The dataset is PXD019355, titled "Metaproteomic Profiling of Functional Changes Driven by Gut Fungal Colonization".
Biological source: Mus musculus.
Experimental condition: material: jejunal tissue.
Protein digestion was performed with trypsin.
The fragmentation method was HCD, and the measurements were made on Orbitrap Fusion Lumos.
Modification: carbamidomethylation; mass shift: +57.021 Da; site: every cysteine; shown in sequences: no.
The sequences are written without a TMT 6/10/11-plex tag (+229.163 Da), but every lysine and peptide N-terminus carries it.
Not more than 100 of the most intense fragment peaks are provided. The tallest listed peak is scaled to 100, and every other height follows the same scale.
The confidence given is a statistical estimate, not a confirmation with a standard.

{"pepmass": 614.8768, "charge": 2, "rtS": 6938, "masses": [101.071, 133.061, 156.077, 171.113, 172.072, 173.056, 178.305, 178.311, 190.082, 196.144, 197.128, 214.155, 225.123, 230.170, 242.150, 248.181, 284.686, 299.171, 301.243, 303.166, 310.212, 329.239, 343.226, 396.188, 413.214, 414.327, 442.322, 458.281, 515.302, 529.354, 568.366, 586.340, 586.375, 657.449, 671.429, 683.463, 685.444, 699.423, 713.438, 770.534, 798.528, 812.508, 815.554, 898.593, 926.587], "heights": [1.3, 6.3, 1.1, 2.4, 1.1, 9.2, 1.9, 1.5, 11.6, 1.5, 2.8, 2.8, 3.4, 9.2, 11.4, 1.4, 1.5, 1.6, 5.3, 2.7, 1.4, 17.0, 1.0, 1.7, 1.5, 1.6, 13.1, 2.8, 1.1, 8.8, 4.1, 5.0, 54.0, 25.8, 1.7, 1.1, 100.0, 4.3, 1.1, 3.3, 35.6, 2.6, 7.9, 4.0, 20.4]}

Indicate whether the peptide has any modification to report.
No, none.

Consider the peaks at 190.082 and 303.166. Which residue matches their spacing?
Taking the difference yields 113.084, in agreement with leucine or isoleucine (L/I), residue mass 113.084.

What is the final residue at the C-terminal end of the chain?
N (asparagine).

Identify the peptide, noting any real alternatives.
VISGVLQLGN
Confidence: 0.99

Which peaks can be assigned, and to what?
101.071 (Q immonium), 133.061 (y1), 171.113 (int. LG), 172.072 (y2-H2O), 173.056 (y2-NH3), 190.082 (y2), 214.155 (int. LQ-CO), 230.170 (intact tag), 242.150 (int. LQ), 299.171 (int. QLG), 301.243 (a1), 303.166 (y3), 329.239 (b1), 413.214 (y4-H2O), 414.327 (a2), 442.322 (b2), 529.354 (b3), 568.366 (b4-H2O), 586.375 (b4), 657.449 (a5), 685.444 (b5), 770.534 (a6), 798.528 (b6), 898.593 (a7), 926.587 (b7)

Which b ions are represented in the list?
b1, b2, b3, b4, b5, b6 and b7.